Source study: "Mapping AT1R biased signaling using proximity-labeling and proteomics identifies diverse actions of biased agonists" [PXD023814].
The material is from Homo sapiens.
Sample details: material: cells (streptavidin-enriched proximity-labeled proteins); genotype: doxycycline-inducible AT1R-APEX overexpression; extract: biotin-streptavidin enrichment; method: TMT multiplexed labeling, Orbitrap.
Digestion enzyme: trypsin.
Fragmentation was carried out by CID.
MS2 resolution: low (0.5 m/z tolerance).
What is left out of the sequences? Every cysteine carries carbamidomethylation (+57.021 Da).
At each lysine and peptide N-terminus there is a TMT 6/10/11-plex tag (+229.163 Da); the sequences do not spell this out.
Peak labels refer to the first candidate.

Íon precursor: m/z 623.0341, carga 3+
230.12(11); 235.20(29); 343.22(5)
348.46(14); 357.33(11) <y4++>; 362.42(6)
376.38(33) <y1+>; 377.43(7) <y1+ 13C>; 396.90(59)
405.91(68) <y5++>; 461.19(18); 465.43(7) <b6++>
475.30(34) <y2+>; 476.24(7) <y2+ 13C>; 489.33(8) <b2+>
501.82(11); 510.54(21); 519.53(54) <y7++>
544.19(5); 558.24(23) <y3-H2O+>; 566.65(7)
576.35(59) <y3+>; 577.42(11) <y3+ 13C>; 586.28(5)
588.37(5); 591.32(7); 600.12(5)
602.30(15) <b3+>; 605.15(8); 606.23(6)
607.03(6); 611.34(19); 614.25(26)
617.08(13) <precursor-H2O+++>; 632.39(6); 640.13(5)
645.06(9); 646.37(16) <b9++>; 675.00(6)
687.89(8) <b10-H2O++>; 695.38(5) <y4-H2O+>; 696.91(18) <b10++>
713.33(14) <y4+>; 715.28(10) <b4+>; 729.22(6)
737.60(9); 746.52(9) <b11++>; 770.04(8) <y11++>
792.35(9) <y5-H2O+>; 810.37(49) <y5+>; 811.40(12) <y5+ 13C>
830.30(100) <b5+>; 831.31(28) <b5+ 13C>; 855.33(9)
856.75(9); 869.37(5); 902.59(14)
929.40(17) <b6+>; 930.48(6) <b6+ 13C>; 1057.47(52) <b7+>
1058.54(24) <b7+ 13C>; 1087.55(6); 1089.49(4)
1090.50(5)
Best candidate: VCLLDVQPHTVK, near certain
Calculated monoisotopic mass: 1866.0803 Da; Matched intensity: 67%; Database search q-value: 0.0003; Observed mass: 1866.080 Da